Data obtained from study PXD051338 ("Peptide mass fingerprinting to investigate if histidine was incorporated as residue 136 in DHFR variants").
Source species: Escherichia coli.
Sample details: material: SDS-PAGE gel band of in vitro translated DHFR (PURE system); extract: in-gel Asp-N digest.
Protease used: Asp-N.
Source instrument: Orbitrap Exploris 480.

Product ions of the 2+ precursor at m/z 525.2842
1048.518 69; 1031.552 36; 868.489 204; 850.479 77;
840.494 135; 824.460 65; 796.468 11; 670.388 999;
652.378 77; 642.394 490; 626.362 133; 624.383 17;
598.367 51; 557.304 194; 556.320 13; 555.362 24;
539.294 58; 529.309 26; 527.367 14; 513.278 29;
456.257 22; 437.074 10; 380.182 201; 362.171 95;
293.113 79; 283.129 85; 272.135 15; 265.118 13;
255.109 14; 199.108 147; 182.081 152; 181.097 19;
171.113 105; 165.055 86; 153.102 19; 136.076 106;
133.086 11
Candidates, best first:
* DRLATLPTY: almost certain
Modifications: none
Matched intensity: 83%
Bonds covered: 6 of 8
Protein: Large ribosomal subunit protein uL10 (rplJ, P0A7J5)
Position in protein: 124-132
Neutral mass: 1048.554 Da
Peptide ends: one end was not made by the enzyme
Peak identities: 670.388: b_6, 642.394: a_6, 868.489: b_8, 380.182: y_3, 557.304: b_5, 182.081: y_1, 199.108: internal PT, 840.494: a_8, 136.076: immonium Y, 171.113: internal PT-CO, 362.171: y_3-H2O, 283.129: y_2, 850.479: b_8-H2O, 652.378: b_6-H2O, 539.294: b_5-H2O, 529.309: a_5, 456.257: b_4, 181.097: internal PT-H2O, 272.135: b_2, 255.109: b_2-NH3, 265.118: y_2-H2O